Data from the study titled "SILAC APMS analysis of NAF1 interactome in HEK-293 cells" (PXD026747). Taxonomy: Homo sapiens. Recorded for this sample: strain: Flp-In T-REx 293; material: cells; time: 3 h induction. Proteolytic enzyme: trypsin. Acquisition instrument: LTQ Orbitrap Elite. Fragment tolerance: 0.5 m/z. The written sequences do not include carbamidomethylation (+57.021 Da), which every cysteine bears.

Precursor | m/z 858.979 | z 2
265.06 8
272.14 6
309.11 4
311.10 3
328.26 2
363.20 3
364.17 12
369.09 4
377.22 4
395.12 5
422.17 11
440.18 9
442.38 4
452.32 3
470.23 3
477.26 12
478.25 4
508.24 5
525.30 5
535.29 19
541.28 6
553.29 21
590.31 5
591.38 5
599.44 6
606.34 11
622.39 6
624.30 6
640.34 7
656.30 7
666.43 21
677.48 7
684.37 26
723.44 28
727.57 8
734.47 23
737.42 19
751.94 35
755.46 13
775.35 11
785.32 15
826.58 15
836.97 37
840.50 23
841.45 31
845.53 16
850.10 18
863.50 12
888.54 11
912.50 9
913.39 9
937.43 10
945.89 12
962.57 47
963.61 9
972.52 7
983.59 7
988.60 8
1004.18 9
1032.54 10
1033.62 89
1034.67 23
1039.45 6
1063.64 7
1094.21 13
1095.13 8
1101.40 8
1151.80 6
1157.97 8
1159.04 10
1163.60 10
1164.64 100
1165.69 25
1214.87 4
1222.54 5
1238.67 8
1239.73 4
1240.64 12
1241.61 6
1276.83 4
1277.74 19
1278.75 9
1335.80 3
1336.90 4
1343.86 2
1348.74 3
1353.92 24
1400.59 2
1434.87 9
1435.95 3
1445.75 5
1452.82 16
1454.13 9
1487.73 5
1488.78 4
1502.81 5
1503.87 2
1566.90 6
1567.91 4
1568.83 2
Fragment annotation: 265.06 y2, 272.14 b3, 364.17 y3, 440.18 b5, 477.26 y4, 478.25 y4 iso1, 525.30 a6, 535.29 b6-H2O, 553.29 b6, 606.34 y5, 666.43 b7-H2O, 684.37 b7, 723.44 y13++, 734.47 y6, 737.42 b8-H2O, 751.94 y14++, 755.46 b8, 845.53 y7-H2O, 850.10 precursor-H2O++, 863.50 y7, 962.57 y8, 963.61 y8 iso1, 983.59 b10, 1033.62 y9, 1034.67 y9 iso1, 1164.64 y10, 1165.69 y10 iso1, 1240.64 b12, 1241.61 b12 iso1, 1277.74 y11, 1278.75 y11 iso1, 1335.80 b13-H2O, 1348.74 y12, 1434.87 b14-H2O, 1435.95 b14-H2O iso1, 1445.75 y13, 1452.82 b14, 1502.81 y14, 1503.87 y14 iso1, 1566.90 b15, 1567.91 b15 iso1
Plausible peptides:
- LTGPALMAVEQELVNK(+4.03) (99%)
Monoisotopic mass: 1715.9430 Da
Share of listed intensity explained: 60%
Bond coverage: 14 of 15
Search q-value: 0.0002
Protein match: Zinc finger MYM-type protein 1 (ZMYM1, Q5SVZ6)
Protein positions: 1106-1121